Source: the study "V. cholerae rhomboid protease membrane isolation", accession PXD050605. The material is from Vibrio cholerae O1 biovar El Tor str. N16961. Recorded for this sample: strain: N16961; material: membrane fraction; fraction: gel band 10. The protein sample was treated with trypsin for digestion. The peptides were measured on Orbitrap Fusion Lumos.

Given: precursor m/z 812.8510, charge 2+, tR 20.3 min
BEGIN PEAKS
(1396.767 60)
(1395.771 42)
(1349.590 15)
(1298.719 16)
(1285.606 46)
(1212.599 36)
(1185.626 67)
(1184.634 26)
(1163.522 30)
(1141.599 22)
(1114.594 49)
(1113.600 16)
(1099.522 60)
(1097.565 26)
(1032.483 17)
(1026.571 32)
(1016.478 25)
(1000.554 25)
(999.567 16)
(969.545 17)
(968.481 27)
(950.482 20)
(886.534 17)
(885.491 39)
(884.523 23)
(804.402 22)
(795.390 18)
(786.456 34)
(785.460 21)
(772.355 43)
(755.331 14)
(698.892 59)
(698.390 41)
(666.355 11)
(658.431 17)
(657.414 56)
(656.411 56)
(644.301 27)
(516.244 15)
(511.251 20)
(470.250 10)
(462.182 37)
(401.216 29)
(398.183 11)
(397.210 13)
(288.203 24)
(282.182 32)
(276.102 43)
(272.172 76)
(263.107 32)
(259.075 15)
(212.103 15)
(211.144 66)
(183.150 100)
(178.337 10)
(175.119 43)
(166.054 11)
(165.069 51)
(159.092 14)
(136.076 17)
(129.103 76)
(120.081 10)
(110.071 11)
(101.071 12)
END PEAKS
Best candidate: M[Oxidation]QWMM[Oxidation]LQQDEPR (confidence 0.65); M[Oxidation]QWM[Oxidation]MLQQDEPR (confidence 0.35)
Annotation (top candidate): {"101.071": "Q immonium", "159.092": "W immonium", "175.119": "y1", "212.103": "b2-CH4SO", "259.075": "b2-NH3", "272.172": "y2", "276.102": "b2", "398.183": "b3-CH4SO", "401.216": "y3", "462.182": "b3", "516.244": "y4", "644.301": "y5", "755.331": "y6-NH3", "772.355": "y6", "968.481": "y8-CH4SO", "1032.483": "y8", "1099.522": "y9-CH4SO", "1163.522": "y9", "1285.606": "y10-CH4SO", "1349.590": "y10"}